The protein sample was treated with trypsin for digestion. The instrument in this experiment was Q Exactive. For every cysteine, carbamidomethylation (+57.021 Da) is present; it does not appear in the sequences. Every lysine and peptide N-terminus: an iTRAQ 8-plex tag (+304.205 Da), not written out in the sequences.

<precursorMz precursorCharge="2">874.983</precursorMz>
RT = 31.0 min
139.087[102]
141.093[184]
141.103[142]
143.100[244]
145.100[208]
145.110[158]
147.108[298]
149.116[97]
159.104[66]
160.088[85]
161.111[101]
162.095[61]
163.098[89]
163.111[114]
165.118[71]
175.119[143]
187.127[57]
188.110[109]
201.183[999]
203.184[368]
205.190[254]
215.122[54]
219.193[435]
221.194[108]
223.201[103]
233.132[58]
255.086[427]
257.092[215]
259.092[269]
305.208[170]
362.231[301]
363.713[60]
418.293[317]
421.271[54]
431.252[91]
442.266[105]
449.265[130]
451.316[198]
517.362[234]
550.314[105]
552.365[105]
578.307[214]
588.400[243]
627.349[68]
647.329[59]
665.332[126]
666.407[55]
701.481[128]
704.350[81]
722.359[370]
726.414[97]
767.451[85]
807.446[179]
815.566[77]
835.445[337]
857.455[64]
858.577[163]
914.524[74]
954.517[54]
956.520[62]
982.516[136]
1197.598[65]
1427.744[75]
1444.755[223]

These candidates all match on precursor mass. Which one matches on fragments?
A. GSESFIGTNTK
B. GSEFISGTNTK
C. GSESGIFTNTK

GSESGIFTNTK, candidate C.

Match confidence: very strong
Interpreted peaks: b1 = 362.231; a2 = 421.271; b2-H2O = 431.252; b2 = 449.265; y1 = 451.316; a3 = 550.314; y2 = 552.365; b3 = 578.307; b4-H2O = 647.329; b4 = 665.332; y3 = 666.407; b5-H2O = 704.350; b5 = 722.359; y4 = 767.451; a6 = 807.446; b6 = 835.445; y5 = 914.524; a7 = 954.517; b7 = 982.516; b9 = 1197.598